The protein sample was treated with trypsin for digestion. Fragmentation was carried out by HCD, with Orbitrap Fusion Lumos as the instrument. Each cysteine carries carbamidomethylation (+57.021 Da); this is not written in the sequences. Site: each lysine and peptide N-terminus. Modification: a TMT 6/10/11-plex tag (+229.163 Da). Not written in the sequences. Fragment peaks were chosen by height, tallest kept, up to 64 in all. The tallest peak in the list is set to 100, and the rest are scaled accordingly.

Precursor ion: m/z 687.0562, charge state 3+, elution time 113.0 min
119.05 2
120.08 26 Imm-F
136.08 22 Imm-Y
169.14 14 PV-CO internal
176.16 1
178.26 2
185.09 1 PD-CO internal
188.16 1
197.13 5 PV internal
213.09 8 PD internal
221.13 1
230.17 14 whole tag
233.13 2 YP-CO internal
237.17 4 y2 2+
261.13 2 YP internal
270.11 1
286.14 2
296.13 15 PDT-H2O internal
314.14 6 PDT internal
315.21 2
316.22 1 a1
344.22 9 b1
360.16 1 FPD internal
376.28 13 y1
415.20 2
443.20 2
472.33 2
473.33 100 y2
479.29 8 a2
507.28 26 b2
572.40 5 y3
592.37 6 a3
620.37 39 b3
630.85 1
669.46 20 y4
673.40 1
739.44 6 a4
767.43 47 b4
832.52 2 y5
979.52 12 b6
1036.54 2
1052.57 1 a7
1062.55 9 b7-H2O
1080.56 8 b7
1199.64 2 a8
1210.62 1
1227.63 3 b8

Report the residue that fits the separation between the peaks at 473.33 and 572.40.
The spacing comes out at 99.07. That corresponds to valine (V), residue mass 99.07.

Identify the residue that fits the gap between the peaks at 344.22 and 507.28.
The peaks are 163.06 apart, matching tyrosine (Y) with residue mass 163.06.

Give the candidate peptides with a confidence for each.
{"NYIFPDTFYPVPK": "99%"}

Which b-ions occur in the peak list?
b1, b2, b3, b4, b6, b7 and b8.

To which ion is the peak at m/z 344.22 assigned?
The annotation at m/z 344.22 is b1, which stands for the first residue (N), charge 1+.